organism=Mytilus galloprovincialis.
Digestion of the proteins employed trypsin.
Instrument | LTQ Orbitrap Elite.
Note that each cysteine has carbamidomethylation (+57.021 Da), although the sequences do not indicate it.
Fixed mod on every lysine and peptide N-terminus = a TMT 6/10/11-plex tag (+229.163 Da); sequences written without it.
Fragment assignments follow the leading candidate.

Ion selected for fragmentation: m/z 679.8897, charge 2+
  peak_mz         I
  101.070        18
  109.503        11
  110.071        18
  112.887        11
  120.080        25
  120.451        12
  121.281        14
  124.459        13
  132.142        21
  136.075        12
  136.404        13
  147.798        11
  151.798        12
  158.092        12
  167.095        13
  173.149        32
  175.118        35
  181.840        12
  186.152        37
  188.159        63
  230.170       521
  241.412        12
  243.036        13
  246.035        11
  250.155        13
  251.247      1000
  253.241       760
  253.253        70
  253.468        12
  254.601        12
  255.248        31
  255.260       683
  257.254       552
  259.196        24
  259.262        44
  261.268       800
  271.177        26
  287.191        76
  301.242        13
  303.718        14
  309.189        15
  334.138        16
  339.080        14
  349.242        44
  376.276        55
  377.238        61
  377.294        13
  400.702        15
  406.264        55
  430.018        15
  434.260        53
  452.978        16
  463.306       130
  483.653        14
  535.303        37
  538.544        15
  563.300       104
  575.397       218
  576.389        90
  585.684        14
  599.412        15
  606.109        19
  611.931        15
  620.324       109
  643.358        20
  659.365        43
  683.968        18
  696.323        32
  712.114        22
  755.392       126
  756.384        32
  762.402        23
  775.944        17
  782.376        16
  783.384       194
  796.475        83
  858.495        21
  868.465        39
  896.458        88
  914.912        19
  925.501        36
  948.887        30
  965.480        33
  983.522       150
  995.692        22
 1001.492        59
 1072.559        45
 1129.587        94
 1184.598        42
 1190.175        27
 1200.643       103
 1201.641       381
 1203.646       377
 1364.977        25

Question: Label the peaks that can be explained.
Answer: 376.28 [y1 +K] | 463.31 [y2 +S] | 576.39 [y3 +L] | 796.48 [y5 +GY] | 287.19 [b1 +G] | 434.26 [b2 +F] | 563.30 [b3 +E] | 620.32 [b4 +G] | 783.38 [b5 +Y] | 896.46 [b6 +L] | 965.48 [b7-H2O] | 259.20 [a1] | 406.26 [a2] | 535.30 [a3] | 755.39 [a5] | 120.08 [imm F] | 136.08 [imm Y] | 230.17 [cleaved tag]

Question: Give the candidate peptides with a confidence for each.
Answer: GFEGYLSK
Probability correct: 99%

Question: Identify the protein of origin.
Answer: Dynein heavy chain, axonemal (MGAL_10B085544, A0A8B6FT09), residues 223 to 230.